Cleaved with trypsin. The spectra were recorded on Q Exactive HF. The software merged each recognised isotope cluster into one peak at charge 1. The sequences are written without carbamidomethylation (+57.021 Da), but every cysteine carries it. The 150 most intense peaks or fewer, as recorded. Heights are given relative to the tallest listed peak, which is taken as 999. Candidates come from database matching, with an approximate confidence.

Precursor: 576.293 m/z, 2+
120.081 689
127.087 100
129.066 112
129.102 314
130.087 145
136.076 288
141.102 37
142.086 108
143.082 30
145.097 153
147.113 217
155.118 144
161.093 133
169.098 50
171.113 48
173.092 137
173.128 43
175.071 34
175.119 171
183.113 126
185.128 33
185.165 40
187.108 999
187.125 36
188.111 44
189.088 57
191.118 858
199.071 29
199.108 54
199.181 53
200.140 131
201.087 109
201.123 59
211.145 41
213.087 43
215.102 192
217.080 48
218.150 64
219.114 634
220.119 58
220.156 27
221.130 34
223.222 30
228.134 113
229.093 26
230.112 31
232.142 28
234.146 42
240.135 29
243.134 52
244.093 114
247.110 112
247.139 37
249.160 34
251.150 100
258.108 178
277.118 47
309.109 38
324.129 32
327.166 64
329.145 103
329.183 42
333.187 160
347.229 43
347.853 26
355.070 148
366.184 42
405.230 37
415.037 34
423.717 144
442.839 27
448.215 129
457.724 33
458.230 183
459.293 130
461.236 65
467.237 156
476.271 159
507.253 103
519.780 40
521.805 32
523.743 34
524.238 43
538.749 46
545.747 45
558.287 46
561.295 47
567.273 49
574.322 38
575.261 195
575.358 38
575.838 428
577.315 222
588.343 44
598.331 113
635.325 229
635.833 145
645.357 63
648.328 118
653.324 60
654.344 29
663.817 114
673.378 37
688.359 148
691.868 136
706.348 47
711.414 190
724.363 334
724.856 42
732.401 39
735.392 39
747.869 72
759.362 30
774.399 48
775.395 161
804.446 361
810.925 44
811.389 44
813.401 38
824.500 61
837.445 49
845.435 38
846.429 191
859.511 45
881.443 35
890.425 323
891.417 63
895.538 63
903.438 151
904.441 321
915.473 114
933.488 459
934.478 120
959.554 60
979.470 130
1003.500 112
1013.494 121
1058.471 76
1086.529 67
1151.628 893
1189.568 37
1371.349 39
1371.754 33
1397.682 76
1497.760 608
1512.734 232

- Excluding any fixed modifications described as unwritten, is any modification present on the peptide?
  Yes, it bears deamidation on N8.

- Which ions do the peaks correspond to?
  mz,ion
175.119,y1
232.142,y2
333.187,y3
448.215,y4
561.295,y5
648.328,y6
846.429,y8
423.717,y8^2+
467.237,y9^2+
219.114,b2
366.184,y7-H2O^2+
458.230,y9-H2O^2+
191.118,a2
567.273,parent-H2O^2+
120.081,imm F
220.119,b2 isotope

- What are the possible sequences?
  AFSPTSIN[Deamidated]TGR
How sure: 90%
Other candidates: none found